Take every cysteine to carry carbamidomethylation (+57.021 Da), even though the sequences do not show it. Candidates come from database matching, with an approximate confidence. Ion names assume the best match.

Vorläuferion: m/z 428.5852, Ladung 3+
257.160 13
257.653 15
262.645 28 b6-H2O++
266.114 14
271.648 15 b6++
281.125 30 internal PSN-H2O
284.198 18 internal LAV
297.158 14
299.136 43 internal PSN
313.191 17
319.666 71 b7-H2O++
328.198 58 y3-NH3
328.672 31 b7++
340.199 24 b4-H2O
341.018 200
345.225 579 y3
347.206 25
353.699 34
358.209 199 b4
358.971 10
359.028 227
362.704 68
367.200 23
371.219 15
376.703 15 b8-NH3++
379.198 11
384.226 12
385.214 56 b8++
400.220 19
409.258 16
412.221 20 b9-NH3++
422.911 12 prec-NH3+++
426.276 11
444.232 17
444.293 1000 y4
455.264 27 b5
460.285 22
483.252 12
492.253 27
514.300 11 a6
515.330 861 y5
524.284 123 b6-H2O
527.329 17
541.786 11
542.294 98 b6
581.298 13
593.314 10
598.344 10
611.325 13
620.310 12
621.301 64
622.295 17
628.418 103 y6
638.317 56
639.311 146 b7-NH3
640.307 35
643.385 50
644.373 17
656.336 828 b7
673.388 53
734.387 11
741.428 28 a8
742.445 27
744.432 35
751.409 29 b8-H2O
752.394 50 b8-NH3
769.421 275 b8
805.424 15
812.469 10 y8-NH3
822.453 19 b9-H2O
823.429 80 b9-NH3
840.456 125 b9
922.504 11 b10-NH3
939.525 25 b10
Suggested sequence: KGTAPSNLAVIGR
Probability: 0.98
PTMs: none
Molecular formula: C55H98N18O17
Explained intensity: 80%
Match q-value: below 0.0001
Protein: UTP--glucose-1-phosphate uridylyltransferase (galU, Q1DCE1)
Location: 202-214
Organism: Myxococcus xanthus

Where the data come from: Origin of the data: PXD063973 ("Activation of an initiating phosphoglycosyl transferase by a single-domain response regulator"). The sample was taken from Myxococcus xanthus DK 1622. Recorded for this sample: strain: DK1622 background; material: cells. Proteins were cut into peptides with trypsin. Which instrument and fragmentation? Orbitrap Exploris 480 and HCD.